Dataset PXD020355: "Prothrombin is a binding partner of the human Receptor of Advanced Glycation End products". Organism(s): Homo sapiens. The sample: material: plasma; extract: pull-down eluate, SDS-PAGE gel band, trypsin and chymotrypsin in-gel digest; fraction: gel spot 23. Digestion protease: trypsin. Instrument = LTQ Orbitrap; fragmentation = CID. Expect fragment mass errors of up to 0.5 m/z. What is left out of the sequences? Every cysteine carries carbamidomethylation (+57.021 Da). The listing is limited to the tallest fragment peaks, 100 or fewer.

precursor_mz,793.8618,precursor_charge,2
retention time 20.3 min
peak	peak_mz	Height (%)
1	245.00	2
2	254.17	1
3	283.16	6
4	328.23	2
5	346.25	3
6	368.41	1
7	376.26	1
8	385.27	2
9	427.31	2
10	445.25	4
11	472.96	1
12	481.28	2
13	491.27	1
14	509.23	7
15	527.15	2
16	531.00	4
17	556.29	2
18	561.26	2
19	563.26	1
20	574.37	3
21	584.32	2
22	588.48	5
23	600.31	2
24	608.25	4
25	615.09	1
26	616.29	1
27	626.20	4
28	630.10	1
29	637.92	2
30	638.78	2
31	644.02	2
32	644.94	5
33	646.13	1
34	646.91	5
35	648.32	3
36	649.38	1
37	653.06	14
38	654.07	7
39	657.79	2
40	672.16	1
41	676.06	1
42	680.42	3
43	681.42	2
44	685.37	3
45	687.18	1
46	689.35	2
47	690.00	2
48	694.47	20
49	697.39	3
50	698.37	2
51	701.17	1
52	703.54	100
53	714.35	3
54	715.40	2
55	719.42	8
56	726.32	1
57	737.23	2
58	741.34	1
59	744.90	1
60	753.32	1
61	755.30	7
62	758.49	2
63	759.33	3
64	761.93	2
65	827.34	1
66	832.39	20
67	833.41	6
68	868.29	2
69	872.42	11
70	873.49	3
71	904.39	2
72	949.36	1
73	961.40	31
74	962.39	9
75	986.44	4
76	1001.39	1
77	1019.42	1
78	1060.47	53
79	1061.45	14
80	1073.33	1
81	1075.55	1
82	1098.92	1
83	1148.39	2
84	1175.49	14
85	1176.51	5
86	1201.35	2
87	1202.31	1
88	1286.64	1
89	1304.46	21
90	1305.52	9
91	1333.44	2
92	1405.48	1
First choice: RPCFSALEVDETY
Reliability: 99%
Modifications: only the fixed ones
Molecular formula: C69H103N17O24S
Theoretical neutral mass: 1585.7083 Da
Share of listed intensity explained: 70%
Bond coverage: 9 of 12
Protein match: Albumin (ALB, P02768)
Labelled peaks: 283.16 -> y2 | 509.23 -> y4-H2O | 561.26 -> b4 | 608.25 -> y5-H2O | 626.20 -> y5 | 648.32 -> b5 | 649.38 -> b5 13C | 653.06 -> b11++ | 694.47 -> b12-H2O++ | 703.54 -> b12++ | 719.42 -> b6 | 737.23 -> y6-H2O | 755.30 -> y6 | 832.39 -> b7 | 833.41 -> b7 13C | 961.40 -> b8 | 962.39 -> b8 13C | 1060.47 -> b9 | 1061.45 -> b9 13C | 1175.49 -> b10 | 1176.51 -> b10 13C | 1304.46 -> b11 | 1305.52 -> b11 13C